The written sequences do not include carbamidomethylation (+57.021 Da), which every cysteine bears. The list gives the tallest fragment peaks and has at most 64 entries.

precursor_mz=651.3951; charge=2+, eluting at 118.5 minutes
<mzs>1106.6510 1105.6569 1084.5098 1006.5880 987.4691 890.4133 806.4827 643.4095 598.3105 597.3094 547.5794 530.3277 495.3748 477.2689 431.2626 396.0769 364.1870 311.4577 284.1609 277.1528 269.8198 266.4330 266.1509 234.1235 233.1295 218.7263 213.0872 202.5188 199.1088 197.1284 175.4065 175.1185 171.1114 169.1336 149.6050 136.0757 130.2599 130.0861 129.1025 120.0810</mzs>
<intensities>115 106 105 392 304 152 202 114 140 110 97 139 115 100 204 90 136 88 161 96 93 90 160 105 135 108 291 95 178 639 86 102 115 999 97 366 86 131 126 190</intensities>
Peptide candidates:
1. VPVSIYLVNGIK, 99%
Modified residues: none
Monoisotopic mass: 1300.7755 Da
Precursor mass error: +0.1 ppm
Bonds covered: 6 of 11
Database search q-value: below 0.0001
From protein: RNA-binding protein Hfq (hfq, B4F266)
Taxon: Proteus mirabilis
Neutral mass: 1300.776 Da
Stretches of unproven order: V1-P2, S4-I5, N9-K12
Ions assigned: 431.2626 (y4) | 530.3277 (y5) | 643.4095 (y6) | 806.4827 (y7) | 1006.5880 (y9) | 1105.6569 (y10) | 197.1284 (b2) | 129.1025 (y1-18) | 130.0861 (y1-17) | 169.1336 (a2) | 171.1114 (int(GI)) | 266.1509 (int(PVS-18)) | 277.1528 (int(IY)) | 284.1609 (int(PVS)) | 364.1870 (int(SIY)) | 477.2689 (int(SIYL)) | 136.0757 (Y immonium) | 1106.6510 (y10 isotope)

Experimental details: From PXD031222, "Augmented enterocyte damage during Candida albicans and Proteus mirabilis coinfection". The study covers Candida albicans and Proteus mirabilis HI4320. Recorded for this sample: strain: HI4320; medium: KBM cell culture medium; treatment: none (unconditioned medium); time: 5 h. Peptides were produced with trypsin as the protease. Acquired on Q Exactive HF.